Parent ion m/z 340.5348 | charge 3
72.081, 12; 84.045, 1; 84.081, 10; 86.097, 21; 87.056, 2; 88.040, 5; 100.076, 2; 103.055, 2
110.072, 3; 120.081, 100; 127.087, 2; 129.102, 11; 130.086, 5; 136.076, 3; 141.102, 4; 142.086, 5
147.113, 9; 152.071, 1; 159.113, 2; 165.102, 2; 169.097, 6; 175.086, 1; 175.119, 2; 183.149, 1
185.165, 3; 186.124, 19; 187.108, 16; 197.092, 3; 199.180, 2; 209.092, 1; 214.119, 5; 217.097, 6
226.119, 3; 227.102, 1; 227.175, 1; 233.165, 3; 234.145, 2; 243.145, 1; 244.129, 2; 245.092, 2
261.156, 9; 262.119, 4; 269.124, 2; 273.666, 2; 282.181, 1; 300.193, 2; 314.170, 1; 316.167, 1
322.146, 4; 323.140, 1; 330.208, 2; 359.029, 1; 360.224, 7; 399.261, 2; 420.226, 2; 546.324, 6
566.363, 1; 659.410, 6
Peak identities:
  147.113 y(1) +K
  261.156 y(2) +N
  360.224 y(3) +V
  546.324 y(4) +K[+58.0055]
  273.666 y(4)(2+)
  659.410 y(5) +L
  330.208 y(5)(2+)
  262.119 b(2) +FN
  129.102 y(1)-H2O
  130.086 y(1)-NH3
  243.145 y(2)-H2O
  244.129 y(2)-NH3
  245.092 b(2)-NH3
  186.124 internal-NV-CO
  214.119 internal-NV
  300.193 internal-LK[+58.0055]
  399.261 internal-VLK[+58.0055]
  72.081 imm(V)
  84.081 imm(K-NH3)
  86.097 imm(L/I)
  87.056 imm(N)
  120.081 imm(F)
Proposed peptide: FNVLK[+58.0055]VNK - 75%

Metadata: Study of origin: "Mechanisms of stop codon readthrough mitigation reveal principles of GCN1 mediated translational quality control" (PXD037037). Species in the dataset: Caenorhabditis elegans and Homo sapiens. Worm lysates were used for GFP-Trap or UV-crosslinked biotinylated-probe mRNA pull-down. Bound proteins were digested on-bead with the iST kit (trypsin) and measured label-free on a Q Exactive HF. The proteins underwent trypsin digestion. Precursors were fragmented using HCD; instrument: Q Exactive HF.